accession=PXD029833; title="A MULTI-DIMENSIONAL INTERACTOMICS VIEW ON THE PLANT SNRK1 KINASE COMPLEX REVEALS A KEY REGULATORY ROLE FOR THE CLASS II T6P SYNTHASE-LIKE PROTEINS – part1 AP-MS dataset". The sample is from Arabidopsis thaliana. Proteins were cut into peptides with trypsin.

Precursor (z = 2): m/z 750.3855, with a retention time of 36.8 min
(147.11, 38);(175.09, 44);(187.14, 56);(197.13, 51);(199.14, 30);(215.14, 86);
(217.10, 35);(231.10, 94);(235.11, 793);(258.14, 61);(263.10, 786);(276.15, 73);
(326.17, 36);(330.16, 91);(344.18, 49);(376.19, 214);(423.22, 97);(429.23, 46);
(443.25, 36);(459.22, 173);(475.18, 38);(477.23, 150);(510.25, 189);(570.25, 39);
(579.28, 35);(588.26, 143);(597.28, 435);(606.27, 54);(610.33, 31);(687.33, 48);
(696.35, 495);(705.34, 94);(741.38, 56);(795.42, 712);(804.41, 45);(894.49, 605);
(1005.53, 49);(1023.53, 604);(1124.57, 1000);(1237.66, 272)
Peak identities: 1124.57 [y10], 235.11 [a2], 263.10 [b2], 795.42 [y7], 894.49 [y8], 1023.53 [y9], 696.35 [y6], 597.28 [y5], 1237.66 [y11], 376.19 [b3], 510.25 [y4], 459.22 [b4-H2O], 477.23 [b4], 588.26 [b5-H2O], 423.22 [y3], 231.10 [int TE], 705.34 [b6], 330.16 [int TEV], 215.14 [int LT], 276.15 [y2], 258.14 [y2-H2O], 741.38 [p-H2O²⁺], 187.14 [int LT-CO], 606.27 [b5], 197.13 [int LT-H2O], 1005.53 [y9-H2O], 344.18 [int LTE], 687.33 [b6-H2O], 429.23 [int TEVV], 804.41 [b7], 147.11 [y1], 443.25 [int LTEV], 326.17 [int LTE-H2O], 579.28 [y5-H2O], 610.33 [y11-H2O²⁺], 199.14 [int VV]
Candidate peptides:
* DFLTEVVVSSFEK (confidence 99%)
Chemical formula: C69H106N14O23; Calculated monoisotopic mass: 1498.7555 Da; Precursor mass error: +0.6 ppm; Share of listed intensity explained: 98%; Observed mass: 1498.756 Da; Order taken from the database: D1-F2